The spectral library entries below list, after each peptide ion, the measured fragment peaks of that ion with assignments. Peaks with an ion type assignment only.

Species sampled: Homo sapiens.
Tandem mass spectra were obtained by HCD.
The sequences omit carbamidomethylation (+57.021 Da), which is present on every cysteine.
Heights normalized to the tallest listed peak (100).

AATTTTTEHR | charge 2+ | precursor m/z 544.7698
• 110.071 — 8 "imm(H)"
• 115.086 — 29 "a2"
• 143.081 — 35 "b2"
• 173.092 — 7 "int(AT)"
• 175.108 — 25 "int(TT-CO)"
• 175.119 — 50 "y1"
• 185.092 — 21 "int(TT-H2O)"
• 203.102 — 18 "int(TT)"
• 226.118 — 16 "b3-H2O"
• 244.129 — 18 "b3"
• 295.151 — 7 "y2-NH3"
• 312.177 — 47 "y2"
• 327.166 — 18 "b4-H2O"
• 372.684 — 10 "y6²⁺"
• 405.198 — 15 "int(TTTT)"
• 423.209 — 7 "y7²⁺"
• 441.218 — 12 "y3"
• 542.267 — 37 "y4"
• 625.305 — 6 "y5-H2O"
• 643.315 — 67 "y5"
• 744.362 — 100 "y6"
• 845.410 — 57 "y7"
• 946.458 — 38 "y8"
Confidence: 99%